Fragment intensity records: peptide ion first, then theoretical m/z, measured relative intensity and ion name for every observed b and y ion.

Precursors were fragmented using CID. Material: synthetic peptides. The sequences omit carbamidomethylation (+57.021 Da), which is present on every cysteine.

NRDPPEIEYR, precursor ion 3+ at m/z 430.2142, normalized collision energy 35
[136.0793,7] = b2++
[169.5948,6] = y2++
[175.1190,23] = y1+
[193.5928,4] = b3++
[234.1161,13] = y3++
[242.1192,100] = b4++
[271.1513,58] = b2+
[290.6455,863] = b5++
[290.6581,863] = y4++
[338.1823,283] = y2+
[355.1668,1000] = b6++
[355.1794,1000] = y5++
[386.1783,205] = b3+
[403.7058,158] = y6++
[411.7089,555] = b7++
[452.2322,98] = y7++
[467.2249,794] = y3+
[476.2302,246] = b8++
[483.2310,435] = b4+
[509.7456,85] = y8++
[557.7618,34] = b9++
[580.2838,719] = b5+
[580.3090,719] = y4+
[709.3264,648] = b6+
[709.3515,648] = y5+
[806.4043,24] = y6+
[822.4105,20] = b7+
[903.4570,1] = y7+
[951.4531,2] = b8+

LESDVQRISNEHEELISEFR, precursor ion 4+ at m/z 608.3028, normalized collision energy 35
[175.1190,4] = y1+
[226.1186,21] = y3++
[243.1339,784] = b2+
[269.6346,25] = y4++
[322.1874,593] = y2+
[326.1767,22] = y5++
[330.1660,58] = b3+
[387.1963,6] = y9+++
[414.7141,34] = b7++
[445.1929,64] = b4+
[451.2299,81] = y3+
[468.2248,10] = y11+++
[470.2320,18] = b12+++
[471.2562,26] = b8++
[497.2354,5] = y12+++
[511.7613,50] = y8++
[513.2462,72] = b13+++
[534.9301,32] = y13+++
[538.2620,641] = y4+
[544.2613,43] = b5+
[556.2604,234] = b14+++
[571.7936,34] = b10++
[580.2908,83] = y9++
[586.9638,92] = y14+++
[593.9551,178] = b15+++
[631.6498,25] = b16+++
[636.3149,21] = b11++
[651.3461,322] = y5+
[660.6605,95] = b17+++
[662.6729,1000] = y16+++
[672.3199,16] = b6+
[701.0151,782] = y17+++
[704.8444,84] = b12++
[730.0258,187] = y18+++
[745.3495,231] = y12++
[764.4301,132] = y6+
[769.3657,193] = b13++
[801.8915,88] = y13++
[828.4210,14] = b7+
[833.8870,249] = b14++
[879.9421,5] = y14++
[890.4290,820] = b15++
[893.4727,189] = y7+
[941.5051,6] = b8+
[943.9714,3] = y15++
[990.4871,55] = b17++
[1022.5153,82] = y8+
[1028.5371,3] = b9+
[1051.0190,2] = y17++
[1055.0084,4] = b18++
[1142.5801,5] = b10+
[1159.5742,7] = y9+
[1271.6227,4] = b11+

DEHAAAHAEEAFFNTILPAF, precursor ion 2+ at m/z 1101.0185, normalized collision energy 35
[334.1761,86] = y3+
[382.1357,8] = b3+
[447.2602,89] = y4+
[453.1729,7] = b4+
[524.2100,18] = b5+
[531.2178,3] = b10++
[560.3442,6] = y5+
[595.2471,16] = b6+
[640.2706,24] = b12++
[661.3920,13] = y6+
[713.8047,19] = b13++
[732.3060,12] = b7+
[770.8262,57] = b14++
[775.4349,51] = y7+
[803.3431,37] = b8+
[821.3500,197] = b15++
[839.4172,15] = y15++
[874.9358,36] = y16++
[877.8921,227] = b16++
[910.4543,19] = y17++
[922.5033,258] = y8+
[932.3857,43] = b9+
[934.4341,1000] = b17++
[978.9838,25] = y18++
[982.9605,26] = b18++
[1018.4791,280] = b19++
[1043.5051,140] = y19++
[1061.4282,64] = b10+
[1069.5717,104] = y9+
[1132.4653,61] = b11+
[1140.6088,13] = y10+
[1269.6514,10] = y11+
[1279.5338,262] = b12+
[1398.6940,10] = y12+
[1426.6022,89] = b13+
[1469.7311,10] = y13+
[1540.6451,34] = b14+
[1606.7900,8] = y14+
[1641.6929,15] = b15+
[1677.8271,1] = y15+
[1748.8643,8] = y16+
[1754.7769,127] = b16+
[1819.9014,2] = y17+
[1867.8610,418] = b17+

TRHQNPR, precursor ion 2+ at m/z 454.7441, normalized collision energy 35
[175.1190,1000] = y1+
[258.1561,128] = b2+
[262.1404,9] = b4++
[272.1717,293] = y2+
[319.1619,99] = b5++
[326.1697,162] = y5++
[367.6883,689] = b6++
[386.2146,131] = y3+
[395.2150,82] = b3+
[404.2202,57] = y6++
[523.2736,357] = b4+
[637.3165,891] = b5+
[734.3693,870] = b6+

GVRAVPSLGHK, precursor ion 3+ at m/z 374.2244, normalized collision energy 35
[142.5895,1] = y2++
[147.1128,39] = y1+
[157.0972,20] = b2+
[157.1028,20] = b3++
[171.1002,16] = y3++
[192.6213,3] = b4++
[227.6423,33] = y4++
[242.1555,180] = b5++
[271.1583,1] = y5++
[284.1717,15] = y2+
[290.6819,283] = b6++
[313.1983,16] = b3+
[319.6847,1000] = y6++
[334.1979,122] = b7++
[341.1932,293] = y3+
[369.2189,60] = y7++
[384.2354,47] = b4+
[390.7400,79] = b8++
[419.2507,9] = b9++
[454.2773,173] = y4+
[483.3038,824] = b5+
[487.7802,114] = b10++
[532.3222,3] = y10++
[541.3093,214] = y5+
[638.3621,334] = y6+
[667.3886,70] = b7+
[737.4304,1] = y7+
[780.4727,4] = b8+
[837.4941,9] = b9+

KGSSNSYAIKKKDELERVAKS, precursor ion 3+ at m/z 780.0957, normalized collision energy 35
[234.1448,12] = y2+
[237.6190,3] = b5++
[273.1557,4] = b3+
[305.1819,21] = y3+
[345.2007,13] = y6++
[360.1878,13] = b4+
[398.1852,15] = b8++
[404.2504,16] = y4+
[466.2640,8] = y8++
[474.2307,16] = b5+
[523.7775,10] = y9++
[560.3515,127] = y5+
[561.2627,71] = b6+
[582.8222,175] = b11++
[587.8250,111] = y10++
[646.8697,177] = b12++
[651.8724,189] = y11++
[689.3940,122] = y6+
[704.3832,305] = b13++
[715.9199,154] = y12++
[724.3260,98] = b7+
[768.9045,174] = b14++
[772.4620,29] = y13++
[795.3632,60] = b8+
[802.4781,115] = y7+
[807.9805,55] = y14++
[825.4465,83] = b15++
[889.9678,289] = b16++
[908.4472,255] = b9+
[931.5208,374] = y8+
[933.0282,188] = y16++
[968.0184,133] = b17++
[990.0496,130] = y17++
[1017.5526,193] = b18++
[1033.5657,292] = y18++
[1036.5422,228] = b10+
[1046.5476,747] = y9+
[1053.0712,707] = b19++
[1077.0817,103] = y19++
[1105.5924,1000] = y20++
[1164.6372,93] = b11+
[1174.6426,211] = y10+
[1302.7375,68] = y11+
[1407.7590,17] = b13+
[1430.8325,12] = y12+
[1778.0171,2] = y15+
[1778.9283,5] = b16+

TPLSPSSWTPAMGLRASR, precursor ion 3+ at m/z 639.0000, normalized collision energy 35
[199.1077,14] = b2+
[245.1482,2] = y4++
[262.1510,3] = y2+
[312.1918,48] = b3+
[330.2010,5] = y6++
[333.1881,3] = y3+
[399.2238,82] = b4+
[431.2398,2] = y8++
[479.7662,22] = y9++
[489.2892,5] = y4+
[496.2766,5] = b5+
[530.2900,33] = y10++
[583.3086,11] = b6+
[602.3733,4] = y5+
[623.3297,48] = y11++
[659.3947,5] = y6+
[666.8457,42] = y12++
[670.3406,6] = b7+
[710.3617,55] = y13++
[758.8881,1000] = y14++
[790.4352,7] = y7+
[791.9059,1] = b15++
[802.4041,463] = y15++
[827.4245,14] = b16++
[856.4199,9] = b8+
[858.9462,248] = y16++
[861.4724,10] = y8+
[907.4725,13] = y17++
[957.4677,5] = b9+
[958.5251,4] = y9+
[1054.5204,1] = b10+
[1059.5728,1] = y10+
[1125.5575,1] = b11+
[1256.5980,1] = b12+
[1313.6195,1] = b13+

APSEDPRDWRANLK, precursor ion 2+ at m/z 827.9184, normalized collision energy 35
[256.1292,2] = b3+
[260.1969,4] = y2+
[374.2398,4] = y3+
[385.1718,9] = b4+
[445.2769,15] = y4+
[500.1987,180] = b5+
[527.7331,3] = b9++
[529.7963,5] = y8++
[578.3227,1000] = y9++
[597.2515,4] = b6+
[601.3780,7] = y5+
[605.7836,11] = b10++
[635.8362,13] = y10++
[641.3022,7] = b11++
[698.3237,27] = b12++
[700.3575,26] = y11++
[743.8735,99] = y12++
[753.3526,27] = b7+
[754.8657,54] = b13++
[787.4573,443] = y6+
[792.3999,20] = y13++
[868.3795,361] = b8+
[902.4843,38] = y7+
[1054.4589,5] = b9+
[1058.5853,1] = y8+
[1155.6382,239] = y9+
[1210.5599,10] = b10+
[1270.6650,4] = y10+
[1281.5970,1] = b11+
[1395.6400,1] = b12+
[1399.7076,1] = y11+
[1486.7397,1] = y12+
[1508.7241,3] = b13+

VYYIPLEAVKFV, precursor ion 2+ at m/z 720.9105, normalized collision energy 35
[263.1390,129] = b2+
[265.1547,145] = y2+
[393.2496,346] = y3+
[403.2445,2] = y7++
[426.2024,515] = b3+
[451.7709,52] = y8++
[492.3181,55] = y4+
[508.3130,17] = y9++
[539.2864,328] = b4+
[563.3552,53] = y5+
[588.8368,44] = b10++
[636.3392,52] = b5+
[662.3710,251] = b11++
[671.3763,33] = y11++
[692.3978,349] = y6+
[749.4232,221] = b6+
[805.4818,17] = y7+
[878.4658,44] = b7+
[902.5346,1000] = y8+
[949.5029,72] = b8+
[1015.6187,151] = y9+
[1048.5714,413] = b9+
[1176.6664,236] = b10+
[1178.6820,210] = y10+
[1323.7347,53] = b11+
[1341.7454,3] = y11+

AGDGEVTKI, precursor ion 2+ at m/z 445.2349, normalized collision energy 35
[129.0659,124] = b2+
[132.1019,138] = y1+
[244.0928,176] = b3+
[260.1969,401] = y2+
[295.1814,6] = y5++
[301.1143,65] = b4+
[361.2445,515] = y3+
[379.6876,312] = b8++
[381.2056,95] = y7++
[409.7163,39] = y8++
[430.1569,428] = b5+
[460.3130,505] = y4+
[529.2253,315] = b6+
[589.3555,133] = y5+
[630.2729,436] = b7+
[646.3770,342] = y6+
[758.3679,1000] = b8+
[761.4039,374] = y7+
[818.4254,145] = y8+

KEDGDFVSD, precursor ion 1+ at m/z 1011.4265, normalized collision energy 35
[320.1452,22] = y3+
[373.1718,110] = b3+
[430.1932,16] = b4+
[467.2137,9] = y4+
[545.2202,372] = b5+
[582.2406,5] = y5+
[639.2620,26] = y6+
[692.2886,188] = b6+
[754.2890,36] = y7+
[791.3570,1000] = b7+
[878.3890,375] = b8+
[883.3316,83] = y8+

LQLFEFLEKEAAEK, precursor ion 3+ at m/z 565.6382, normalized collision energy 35
[242.1499,98] = b2+
[274.1397,1] = y5++
[276.1554,1] = y2+
[338.1872,4] = y6++
[347.1925,9] = y3+
[355.2340,20] = b3+
[402.7085,2] = y7++
[418.2296,12] = y4+
[459.2505,3] = y8++
[502.3024,2] = b4+
[532.7848,27] = y9++
[547.2722,8] = y5+
[574.8212,1] = b9++
[597.3060,23] = y10++
[631.3450,2] = b5+
[639.3425,1] = b10++
[670.8403,119] = y11++
[674.8610,1] = b11++
[675.3672,5] = y6+
[710.3796,1] = b12++
[727.3823,1000] = y12++
[774.9009,2] = b13++
[778.4134,2] = b6+
[791.4116,68] = y13++
[804.4098,3] = y7+
[891.4974,1] = b7+
[917.4938,2] = y8+
[1020.5400,1] = b8+
[1064.5623,2] = y9+
[1148.6350,1] = b9+
[1193.6049,1] = y10+
[1277.6776,1] = b10+
[1340.6732,1] = y11+
[1419.7518,1] = b12+